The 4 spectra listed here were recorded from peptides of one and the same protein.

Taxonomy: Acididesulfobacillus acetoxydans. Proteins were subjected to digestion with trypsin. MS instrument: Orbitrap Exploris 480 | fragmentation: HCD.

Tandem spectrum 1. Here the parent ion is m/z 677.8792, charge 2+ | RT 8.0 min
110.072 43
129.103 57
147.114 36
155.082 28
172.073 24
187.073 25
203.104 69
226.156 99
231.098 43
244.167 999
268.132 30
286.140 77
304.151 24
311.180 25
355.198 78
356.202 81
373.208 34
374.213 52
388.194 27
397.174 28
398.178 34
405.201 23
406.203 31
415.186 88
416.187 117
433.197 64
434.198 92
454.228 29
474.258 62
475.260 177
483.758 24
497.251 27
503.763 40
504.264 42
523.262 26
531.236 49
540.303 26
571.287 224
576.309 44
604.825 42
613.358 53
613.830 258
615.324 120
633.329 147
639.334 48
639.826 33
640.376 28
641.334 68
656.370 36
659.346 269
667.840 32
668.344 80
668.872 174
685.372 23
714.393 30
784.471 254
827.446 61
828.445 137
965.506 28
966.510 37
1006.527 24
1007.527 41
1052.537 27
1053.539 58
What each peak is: y1-H2O 129.10, y1 147.11, b2 187.07, b10++ 540.30, b5 571.29, b11++ 604.83, y11++ 613.36, b6 668.34, p-H2O++ 668.87, y7 784.47
Putative peptide: EGRLDPVVGREK, probability 99%

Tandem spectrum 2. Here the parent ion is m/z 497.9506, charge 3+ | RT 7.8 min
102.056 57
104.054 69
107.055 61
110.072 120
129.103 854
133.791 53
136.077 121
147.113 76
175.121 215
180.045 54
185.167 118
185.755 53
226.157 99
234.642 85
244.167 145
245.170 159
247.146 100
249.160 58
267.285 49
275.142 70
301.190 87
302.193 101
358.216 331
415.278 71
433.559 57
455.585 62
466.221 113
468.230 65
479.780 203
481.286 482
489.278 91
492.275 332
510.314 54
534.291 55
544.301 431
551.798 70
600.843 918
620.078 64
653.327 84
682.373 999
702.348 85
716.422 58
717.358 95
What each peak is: Imm-E 102.06, Imm-Y 136.08, y1 175.12, b2-NH3 275.14, y6++ 358.22, y8++ 479.78, p-NH3+++ 492.28, b4 534.29, y9++ 544.30, y10++ 600.84, y11++ 682.37
Putative peptide: KYIEKDAALERR, probability 99%

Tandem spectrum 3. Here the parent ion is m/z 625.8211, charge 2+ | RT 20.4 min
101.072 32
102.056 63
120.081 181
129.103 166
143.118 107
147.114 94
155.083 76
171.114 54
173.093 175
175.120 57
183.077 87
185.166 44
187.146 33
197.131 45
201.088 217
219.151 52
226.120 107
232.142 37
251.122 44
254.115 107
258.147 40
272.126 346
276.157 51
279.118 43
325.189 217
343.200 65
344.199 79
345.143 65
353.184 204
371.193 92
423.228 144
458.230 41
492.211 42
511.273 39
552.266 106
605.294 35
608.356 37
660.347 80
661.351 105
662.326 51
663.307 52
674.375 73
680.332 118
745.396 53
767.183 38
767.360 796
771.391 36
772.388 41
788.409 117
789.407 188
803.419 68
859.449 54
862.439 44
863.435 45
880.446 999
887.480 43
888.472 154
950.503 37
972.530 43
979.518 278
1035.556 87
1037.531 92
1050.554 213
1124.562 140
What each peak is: Imm-Q 101.07, a1 102.06, Imm-F 120.08, y1-H2O 129.10, int AV-CO 143.12, y1 147.11, int AV 171.11, a2 173.09, b2-H2O 183.08, b2 201.09, b3-H2O 254.12, y2-H2O 258.15, b3 272.13, y2 276.16, a4 343.20, int SQE 345.14, b4-H2O 353.18, b4 371.19, y3 423.23, int LSQE 458.23, int SQEF 492.21, y4 552.27, y5-H2O 662.33, y5-NH3 663.31, y5 680.33, y6 767.36, y7-H2O 862.44, y7-H2O M+1 863.44, y7 880.45, y8 979.52, y9 1050.55
Putative peptide: EAAVLSQEFEK, probability 99%

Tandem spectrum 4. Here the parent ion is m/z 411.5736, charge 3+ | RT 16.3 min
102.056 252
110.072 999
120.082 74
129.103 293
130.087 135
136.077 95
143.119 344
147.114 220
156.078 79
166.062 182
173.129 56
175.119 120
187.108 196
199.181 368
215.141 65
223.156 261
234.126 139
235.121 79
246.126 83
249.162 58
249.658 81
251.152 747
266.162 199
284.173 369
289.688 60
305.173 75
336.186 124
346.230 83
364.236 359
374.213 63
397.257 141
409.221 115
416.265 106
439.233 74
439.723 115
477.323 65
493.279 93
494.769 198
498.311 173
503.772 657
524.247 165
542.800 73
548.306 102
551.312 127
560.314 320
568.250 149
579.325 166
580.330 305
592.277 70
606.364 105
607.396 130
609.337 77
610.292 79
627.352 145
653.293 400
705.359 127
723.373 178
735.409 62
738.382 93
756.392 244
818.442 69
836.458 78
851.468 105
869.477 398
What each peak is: Imm-E 102.06, Imm-H 110.07, y1-H2O 129.10, y1-NH3 130.09, y1 147.11, a2 199.18, int TL 215.14, int LH-CO 223.16, y4++ 249.66, int LH 251.15, y2-H2O 266.16, y2 284.17, y5-H2O++ 305.17, y8+++ 336.19, b3-H2O 346.23, b3 364.24, y3 397.26, b4 477.32, int LHLE 493.28, y8-H2O++ 494.77, y4 498.31, y8++ 503.77, y9-H2O++ 551.31, y9++ 560.31, b5 606.36, y5-H2O 609.34, y5 627.35, b6 735.41, y6-H2O 738.38, y6 756.39, b7-H2O 818.44, b7 836.46, y7-H2O 851.47, y7 869.48
Putative peptide: LLHLEETLHK, probability 99%

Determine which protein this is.
ATP-dependent Clp protease ATP-binding subunit signature (DEACI_0692, A0A8S0VVS2).

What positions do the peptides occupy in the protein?
EGRLDPVVGREK (185-196), KYIEKDAALERR (331-342), EAAVLSQEFEK (437-447), LLHLEETLHK (508-517).

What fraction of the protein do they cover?
covered=45; length=815 residues; coverage=6%